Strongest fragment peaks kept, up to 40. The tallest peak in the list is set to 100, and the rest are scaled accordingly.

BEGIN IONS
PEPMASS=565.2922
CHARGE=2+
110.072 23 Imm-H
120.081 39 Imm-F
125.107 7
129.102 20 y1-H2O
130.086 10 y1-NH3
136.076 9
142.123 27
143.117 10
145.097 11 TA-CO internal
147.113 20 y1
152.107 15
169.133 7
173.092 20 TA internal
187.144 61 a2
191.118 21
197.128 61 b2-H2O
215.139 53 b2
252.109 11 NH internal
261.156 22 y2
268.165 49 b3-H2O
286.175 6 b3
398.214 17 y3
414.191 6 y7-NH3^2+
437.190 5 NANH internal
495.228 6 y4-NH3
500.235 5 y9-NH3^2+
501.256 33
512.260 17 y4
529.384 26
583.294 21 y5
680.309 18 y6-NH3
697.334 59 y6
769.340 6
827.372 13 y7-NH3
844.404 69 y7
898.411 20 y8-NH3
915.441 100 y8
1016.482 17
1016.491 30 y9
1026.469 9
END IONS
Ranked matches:
- LTAFNANHNK (99%)
Calculated monoisotopic mass: 1128.5676 Da; Explained intensity: 81%; Backbone bonds with an ion: 9 of 9; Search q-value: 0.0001; Protein match: Mimecan (ogna, Q5BLC1); Residues: 184-193; Species: Danio rerio; Neutral mass: 1128.570 Da; Order not shown by the fragments: none

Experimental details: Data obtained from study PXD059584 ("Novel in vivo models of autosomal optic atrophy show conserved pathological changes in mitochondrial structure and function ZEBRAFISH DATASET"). The sample material stems from Danio rerio. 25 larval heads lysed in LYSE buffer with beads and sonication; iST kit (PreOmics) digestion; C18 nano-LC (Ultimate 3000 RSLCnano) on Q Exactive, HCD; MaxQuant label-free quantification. Experimental condition: material: larval heads. Protease for the digest: trypsin. Measurements were performed with Q Exactive as the instrument. These are deconvoluted peaks, so an ion of higher charge, the precursor included, can appear at its 1+ m/z.